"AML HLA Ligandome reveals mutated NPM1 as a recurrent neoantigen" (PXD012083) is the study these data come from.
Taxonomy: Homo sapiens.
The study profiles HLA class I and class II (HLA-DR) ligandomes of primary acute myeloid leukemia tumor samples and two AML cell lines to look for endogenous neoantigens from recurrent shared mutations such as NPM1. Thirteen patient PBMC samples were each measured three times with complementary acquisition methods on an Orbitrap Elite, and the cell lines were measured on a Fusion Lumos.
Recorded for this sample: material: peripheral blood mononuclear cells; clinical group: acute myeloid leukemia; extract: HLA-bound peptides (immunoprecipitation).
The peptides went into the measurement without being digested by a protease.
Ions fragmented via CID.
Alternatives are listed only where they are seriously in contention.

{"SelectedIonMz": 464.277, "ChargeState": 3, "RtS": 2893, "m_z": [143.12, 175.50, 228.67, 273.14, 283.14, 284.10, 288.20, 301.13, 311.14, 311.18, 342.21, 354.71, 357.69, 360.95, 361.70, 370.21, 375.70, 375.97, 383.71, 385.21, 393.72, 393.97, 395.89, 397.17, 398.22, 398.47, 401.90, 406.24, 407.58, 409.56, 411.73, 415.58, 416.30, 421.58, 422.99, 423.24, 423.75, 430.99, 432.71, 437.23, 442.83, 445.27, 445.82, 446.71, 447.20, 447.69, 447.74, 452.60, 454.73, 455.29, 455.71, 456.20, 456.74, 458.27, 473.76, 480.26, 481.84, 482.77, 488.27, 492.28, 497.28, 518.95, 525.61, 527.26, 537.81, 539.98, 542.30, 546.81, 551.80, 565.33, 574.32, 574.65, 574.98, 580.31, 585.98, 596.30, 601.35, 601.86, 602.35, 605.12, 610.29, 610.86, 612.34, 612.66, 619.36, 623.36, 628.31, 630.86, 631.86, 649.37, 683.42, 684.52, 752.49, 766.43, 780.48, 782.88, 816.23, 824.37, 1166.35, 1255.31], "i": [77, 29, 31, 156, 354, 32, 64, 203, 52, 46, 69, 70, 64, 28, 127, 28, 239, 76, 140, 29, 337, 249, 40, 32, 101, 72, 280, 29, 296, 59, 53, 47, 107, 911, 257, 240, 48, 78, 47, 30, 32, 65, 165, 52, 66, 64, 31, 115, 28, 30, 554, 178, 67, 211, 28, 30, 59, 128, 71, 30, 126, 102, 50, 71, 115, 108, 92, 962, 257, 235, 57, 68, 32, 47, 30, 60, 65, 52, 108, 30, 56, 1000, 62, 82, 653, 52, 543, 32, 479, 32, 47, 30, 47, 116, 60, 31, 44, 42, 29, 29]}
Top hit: GLKVREYELRK - 0.99
Mods: none
Elemental formula: C62H107N19O17
Matched intensity: 26%
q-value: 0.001
Taxon: Homo sapiens
Observed mass: 1389.809 Da
Residues whose order the peaks leave open: R5-E6, L9-K11
Peak assignments: 610.86 y9++, 546.81 y8++, 407.58 y9+++, 458.27 precursor-H2O+++, 497.28 y7++, 537.81 y8-H2O++, 602.35 y9-NH3++, 416.30 y3+, 143.12 a2+, 488.27 b8++, 354.71 y5++, 342.21 b6++, 445.27 y10+++, 601.86 y9-H2O++, 423.75 b7++, 683.42 b6+